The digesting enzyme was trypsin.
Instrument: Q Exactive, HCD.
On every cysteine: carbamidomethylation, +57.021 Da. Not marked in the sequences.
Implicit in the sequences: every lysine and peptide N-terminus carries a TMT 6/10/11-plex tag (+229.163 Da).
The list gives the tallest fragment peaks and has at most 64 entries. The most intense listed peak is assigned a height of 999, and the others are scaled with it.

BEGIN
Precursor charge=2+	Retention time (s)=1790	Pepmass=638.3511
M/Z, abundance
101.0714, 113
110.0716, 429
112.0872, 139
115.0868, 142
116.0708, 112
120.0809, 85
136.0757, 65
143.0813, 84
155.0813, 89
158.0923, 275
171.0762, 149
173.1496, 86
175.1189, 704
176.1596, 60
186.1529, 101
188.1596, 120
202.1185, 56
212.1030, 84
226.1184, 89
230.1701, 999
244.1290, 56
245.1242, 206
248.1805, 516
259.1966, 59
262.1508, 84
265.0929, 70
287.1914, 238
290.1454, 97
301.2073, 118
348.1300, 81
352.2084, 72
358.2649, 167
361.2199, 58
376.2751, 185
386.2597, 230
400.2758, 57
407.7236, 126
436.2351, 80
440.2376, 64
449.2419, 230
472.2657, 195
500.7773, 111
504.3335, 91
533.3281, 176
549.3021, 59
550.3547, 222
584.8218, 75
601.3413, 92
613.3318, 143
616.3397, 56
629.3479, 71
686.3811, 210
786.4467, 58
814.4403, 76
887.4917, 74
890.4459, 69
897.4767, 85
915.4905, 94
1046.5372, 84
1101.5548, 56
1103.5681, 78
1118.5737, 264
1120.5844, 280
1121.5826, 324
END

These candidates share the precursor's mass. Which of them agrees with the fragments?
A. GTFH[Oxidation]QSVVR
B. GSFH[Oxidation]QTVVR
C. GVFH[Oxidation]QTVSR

C, that is, GVFH[Oxidation]QTVSR. Matched b and y fragment ions: 2 for A, 2 for B and 11 for C.

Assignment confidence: strong
Peak identities:
ion	m/z
intact tag	230.1701
y1	175.1189
imm H	110.0716
y1-NH3	158.0923
b1	287.1914
b2	386.2597
b6-H2O^2+	449.2419
b4	686.3811
y2-NH3	245.1242
b3	533.3281
a2	358.2649
imm R-NH3	112.0872
b5^2+	407.7236
imm Q	101.0714
b6	915.4905
b6-H2O	897.4767
imm F	120.0809
y2	262.1508
b5	814.4403
a6	887.4917
precursor-H2O^2+	629.3479
y7	890.4459
a1	259.1966
y3	361.2199
a5	786.4467